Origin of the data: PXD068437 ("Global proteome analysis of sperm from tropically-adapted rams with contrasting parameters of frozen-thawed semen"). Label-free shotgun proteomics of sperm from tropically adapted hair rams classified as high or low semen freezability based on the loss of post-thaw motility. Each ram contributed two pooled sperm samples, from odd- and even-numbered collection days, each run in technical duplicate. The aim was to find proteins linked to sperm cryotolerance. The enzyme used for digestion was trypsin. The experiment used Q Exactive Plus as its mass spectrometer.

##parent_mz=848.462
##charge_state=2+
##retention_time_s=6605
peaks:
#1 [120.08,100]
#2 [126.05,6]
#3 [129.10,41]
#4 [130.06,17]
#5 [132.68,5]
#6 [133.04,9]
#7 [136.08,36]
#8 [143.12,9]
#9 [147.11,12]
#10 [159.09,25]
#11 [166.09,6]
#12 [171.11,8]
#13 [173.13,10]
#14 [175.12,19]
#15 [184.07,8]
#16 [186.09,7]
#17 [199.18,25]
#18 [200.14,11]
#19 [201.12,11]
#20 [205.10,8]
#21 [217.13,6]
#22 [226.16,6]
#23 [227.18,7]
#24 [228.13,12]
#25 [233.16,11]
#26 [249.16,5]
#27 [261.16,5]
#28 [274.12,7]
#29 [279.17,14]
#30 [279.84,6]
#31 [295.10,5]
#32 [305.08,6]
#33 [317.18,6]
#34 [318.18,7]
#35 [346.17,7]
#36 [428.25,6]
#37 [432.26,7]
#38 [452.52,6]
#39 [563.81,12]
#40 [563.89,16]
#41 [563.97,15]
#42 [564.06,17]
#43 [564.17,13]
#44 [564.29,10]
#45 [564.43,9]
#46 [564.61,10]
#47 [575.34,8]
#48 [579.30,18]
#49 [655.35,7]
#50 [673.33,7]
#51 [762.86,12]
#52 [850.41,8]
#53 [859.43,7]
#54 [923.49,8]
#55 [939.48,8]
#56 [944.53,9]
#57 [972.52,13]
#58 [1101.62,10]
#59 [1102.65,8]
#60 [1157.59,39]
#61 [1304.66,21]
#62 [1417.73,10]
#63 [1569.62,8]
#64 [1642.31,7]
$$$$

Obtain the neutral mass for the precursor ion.
Neutral mass = 2 × (m/z − 1.00728) = 1694.909 Da.

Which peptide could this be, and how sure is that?
KLADLC(cam)TGLQGFLIF (99%)

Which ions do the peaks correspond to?
120.08 [imm F] | 133.04 [imm C(cam)] | 166.09 [y_1] | 261.16 [y_2-H2O] | 279.17 [y_2] | 318.18 [GFL internal] | 428.25 [b_4] | 579.30 [b_11++] | 859.43 [b_8] | 972.52 [b_9] | 1157.59 [b_11] | 1304.66 [b_12]

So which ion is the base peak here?
m/z 120.08 is labelled imm F, which refers to the immonium ion of phenylalanine.

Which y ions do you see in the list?
y1 and y2.

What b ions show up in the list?
b4, b8, b9, b11 and b12.

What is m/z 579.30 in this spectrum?
Peak m/z 579.30 -> b_11++: the first 11 residues (KLADLCTGLQG), charge 2+.